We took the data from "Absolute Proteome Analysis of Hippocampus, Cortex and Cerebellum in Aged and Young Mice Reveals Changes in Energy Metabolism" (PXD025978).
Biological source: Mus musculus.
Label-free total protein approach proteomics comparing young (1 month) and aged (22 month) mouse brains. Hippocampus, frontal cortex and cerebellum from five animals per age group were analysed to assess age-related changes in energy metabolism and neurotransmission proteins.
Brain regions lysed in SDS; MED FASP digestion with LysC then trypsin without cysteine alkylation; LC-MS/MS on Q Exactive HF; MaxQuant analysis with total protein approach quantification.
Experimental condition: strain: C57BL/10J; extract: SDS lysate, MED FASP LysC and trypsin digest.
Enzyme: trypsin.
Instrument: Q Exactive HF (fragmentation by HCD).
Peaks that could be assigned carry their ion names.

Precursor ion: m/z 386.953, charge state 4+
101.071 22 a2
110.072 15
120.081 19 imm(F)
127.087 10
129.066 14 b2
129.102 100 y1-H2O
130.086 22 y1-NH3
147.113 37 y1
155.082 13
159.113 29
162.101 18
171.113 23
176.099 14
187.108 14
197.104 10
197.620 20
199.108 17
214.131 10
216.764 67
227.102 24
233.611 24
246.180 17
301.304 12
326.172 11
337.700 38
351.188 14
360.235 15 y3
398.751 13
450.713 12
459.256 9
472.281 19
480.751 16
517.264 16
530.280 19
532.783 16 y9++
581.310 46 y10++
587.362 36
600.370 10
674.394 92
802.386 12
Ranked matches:
1. GAGPTPFSRQADGRK - 0.90
PTMs: none; Elemental formula: C65H105N23O21; Intensity explained: 31%; Cleavages seen: 5 of 14; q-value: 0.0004; Protein match: Protein adenylyltransferase SelO, mitochondrial (Selenoo, Q9DBC0); Organism: Mus musculus; Precursor neutral mass: 1543.783 Da